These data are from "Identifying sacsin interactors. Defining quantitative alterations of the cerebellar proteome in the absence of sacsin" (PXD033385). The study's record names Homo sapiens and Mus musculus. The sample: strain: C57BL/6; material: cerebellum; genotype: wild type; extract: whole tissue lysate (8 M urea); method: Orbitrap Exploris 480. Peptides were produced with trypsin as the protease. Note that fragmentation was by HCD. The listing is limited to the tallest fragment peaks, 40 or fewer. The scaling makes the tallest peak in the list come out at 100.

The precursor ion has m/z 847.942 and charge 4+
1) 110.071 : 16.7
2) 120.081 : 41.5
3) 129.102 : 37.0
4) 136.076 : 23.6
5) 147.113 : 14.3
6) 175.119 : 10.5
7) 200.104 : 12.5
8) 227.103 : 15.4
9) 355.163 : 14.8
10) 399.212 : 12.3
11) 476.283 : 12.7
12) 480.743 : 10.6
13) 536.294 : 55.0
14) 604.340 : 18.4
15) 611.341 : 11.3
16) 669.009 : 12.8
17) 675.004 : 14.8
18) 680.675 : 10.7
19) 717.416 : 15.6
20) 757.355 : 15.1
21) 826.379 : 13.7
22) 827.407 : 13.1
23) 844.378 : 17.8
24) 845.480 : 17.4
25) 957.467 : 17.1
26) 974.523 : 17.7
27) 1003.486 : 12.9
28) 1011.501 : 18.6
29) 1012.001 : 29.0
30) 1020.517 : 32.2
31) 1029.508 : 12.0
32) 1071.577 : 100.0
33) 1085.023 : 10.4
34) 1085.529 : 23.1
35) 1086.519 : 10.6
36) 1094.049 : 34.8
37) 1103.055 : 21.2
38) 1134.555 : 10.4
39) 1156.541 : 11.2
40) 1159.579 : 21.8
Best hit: QALEQISDFRNTHITTTTFIPEQIQTLSR
Assignment confidence: 0.90
Runners-up: none
Modified residues: none; Elemental formula: C148H238N42O49; Share of listed intensity explained: 59%; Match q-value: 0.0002; Neutral mass: 3387.739 Da; Order not shown by the fragments: Q1-A2, L3-I14, T26-S28
Identified fragments: {"y(9)": 1071.577, "y(9)^2+": 536.294, "imm(F)": 120.081, "b(19)-H2O^2+": 1094.049, "b(18)-H2O^2+": 1020.517, "b(20)^2+": 1159.579, "b(19)^2+": 1103.055, "y(5)": 604.340, "y(8)": 974.523, "y(7)": 845.480, "imm(H)": 110.071, "y(6)": 717.416, "internal PE": 227.103, "internal PEQ": 355.163, "b(14)^2+": 827.407, "y(4)": 476.283, "b(2)": 200.104, "b(18)^2+": 1029.508, "y(1)": 175.119}